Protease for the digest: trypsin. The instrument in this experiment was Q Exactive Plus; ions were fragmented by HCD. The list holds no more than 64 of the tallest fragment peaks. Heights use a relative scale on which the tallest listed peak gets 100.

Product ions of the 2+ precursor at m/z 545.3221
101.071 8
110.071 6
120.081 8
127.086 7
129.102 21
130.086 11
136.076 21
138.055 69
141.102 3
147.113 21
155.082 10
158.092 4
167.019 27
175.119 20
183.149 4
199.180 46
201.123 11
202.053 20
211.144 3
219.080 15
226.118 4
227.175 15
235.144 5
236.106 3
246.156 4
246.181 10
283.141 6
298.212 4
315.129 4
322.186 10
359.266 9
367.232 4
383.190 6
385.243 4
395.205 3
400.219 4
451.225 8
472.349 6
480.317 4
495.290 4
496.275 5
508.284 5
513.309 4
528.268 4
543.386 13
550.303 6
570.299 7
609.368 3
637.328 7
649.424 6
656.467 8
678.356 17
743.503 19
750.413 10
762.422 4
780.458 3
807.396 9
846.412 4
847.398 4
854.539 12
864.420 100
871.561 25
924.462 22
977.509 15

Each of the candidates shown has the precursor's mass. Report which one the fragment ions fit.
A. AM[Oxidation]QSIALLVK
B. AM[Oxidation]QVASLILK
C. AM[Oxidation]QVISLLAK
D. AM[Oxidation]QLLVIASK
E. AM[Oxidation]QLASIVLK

Option A. Ion types: b and y; matched: 9 for A, 4 for B, 4 for C, 4 for D and 6 for E.

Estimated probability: 0.99
Annotation: 101.071 Q immonium | 129.102 y1-H2O | 130.086 y1-NH3 | 147.113 y1 | 155.082 b2-CH4SO | 219.080 b2 | 246.181 y2 | 283.141 b3-CH4SO | 359.266 y3 | 472.349 y4 | 543.386 y5 | 656.467 y6 | 743.503 y7 | 780.458 b8-CH4SO | 854.539 y8-NH3 | 871.561 y8